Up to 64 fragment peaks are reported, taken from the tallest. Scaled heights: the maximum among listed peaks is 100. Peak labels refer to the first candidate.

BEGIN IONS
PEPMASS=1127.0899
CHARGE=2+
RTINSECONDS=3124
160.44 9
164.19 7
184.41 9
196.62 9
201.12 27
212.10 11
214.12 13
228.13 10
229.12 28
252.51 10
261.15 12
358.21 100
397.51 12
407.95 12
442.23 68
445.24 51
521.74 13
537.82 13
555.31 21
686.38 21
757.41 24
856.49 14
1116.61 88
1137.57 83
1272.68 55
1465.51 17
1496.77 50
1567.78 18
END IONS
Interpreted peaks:
  261.15 y2
  358.21 y3
  445.24 y4
  856.49 y8
  1116.61 y10
  1272.68 y12
  229.12 b2
  442.23 b4
  555.31 b5
  686.38 b6
  757.41 b7
  1137.57 b11
  1496.77 b14
  1567.78 b15
  201.12 a2
  212.10 int PN
  214.12 int VN
  228.13 int NI
What it could be:
1. DIVNIMASHGVPYVAQLSPNK (confidence 99%)
Modifications: none
Molecular formula: C100H161N27O30S
Precursor mass error: +1.3 ppm
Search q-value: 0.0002
Order not fixed by the main ion series: D1-I2, V3-N4, S8-H9, G10-V11, P12-Y13, Q16-L17, N20-K21

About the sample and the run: The sample was digested using trypsin.